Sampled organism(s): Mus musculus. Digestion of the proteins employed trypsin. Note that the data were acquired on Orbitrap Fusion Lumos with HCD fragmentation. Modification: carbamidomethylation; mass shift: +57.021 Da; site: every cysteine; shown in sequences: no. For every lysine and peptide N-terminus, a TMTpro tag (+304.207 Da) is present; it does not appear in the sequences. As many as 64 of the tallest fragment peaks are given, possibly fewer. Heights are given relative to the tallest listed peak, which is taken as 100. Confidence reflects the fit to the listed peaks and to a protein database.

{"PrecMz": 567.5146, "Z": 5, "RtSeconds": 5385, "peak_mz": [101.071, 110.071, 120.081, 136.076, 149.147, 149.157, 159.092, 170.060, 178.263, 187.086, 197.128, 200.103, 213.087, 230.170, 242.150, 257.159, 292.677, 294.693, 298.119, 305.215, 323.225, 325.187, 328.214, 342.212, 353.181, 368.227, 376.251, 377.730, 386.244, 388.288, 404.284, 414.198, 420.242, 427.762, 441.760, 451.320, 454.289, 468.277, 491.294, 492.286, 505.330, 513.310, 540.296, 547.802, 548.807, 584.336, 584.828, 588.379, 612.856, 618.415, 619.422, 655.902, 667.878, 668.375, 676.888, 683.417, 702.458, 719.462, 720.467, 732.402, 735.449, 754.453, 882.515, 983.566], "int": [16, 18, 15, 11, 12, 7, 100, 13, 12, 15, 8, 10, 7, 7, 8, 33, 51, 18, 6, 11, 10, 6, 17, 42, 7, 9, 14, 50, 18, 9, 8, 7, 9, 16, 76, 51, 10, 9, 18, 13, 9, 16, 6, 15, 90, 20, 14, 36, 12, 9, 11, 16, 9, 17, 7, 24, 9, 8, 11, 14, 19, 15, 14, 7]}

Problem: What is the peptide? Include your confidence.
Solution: AHAVAQVDAWQQLQTFFHK
Confidence: confident

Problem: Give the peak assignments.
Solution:
- imm(W), 159.092
- b8++, 548.807
- b6++, 441.760
- b3++, 292.677
- y1, 451.320
- b5++, 377.730
- b4++, 342.212
- y2, 588.379
- b2++, 257.159
- b4, 683.417
- y3, 735.449
- b7++, 491.294
- imm(H), 110.071
- y2++, 294.693
- y8-NH3++, 668.375
- b2, 513.310
- imm(Q), 101.071
- b5, 754.453
- imm(F), 120.081
- y6-NH3++, 547.802
- b6, 882.515
- b1, 376.251
- y5++, 492.286
- y7++, 612.856
- tag ion, 305.215
- int(AQ), 200.103
- y3++, 368.227
- y8-H2O++, 667.878
- int(QL), 242.150
- y5, 983.566
- y8++, 676.888
- int(AQVD), 414.198
- b8-NH3++, 540.296

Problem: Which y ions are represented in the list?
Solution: y1, y2, y3, y5, y7 and y8.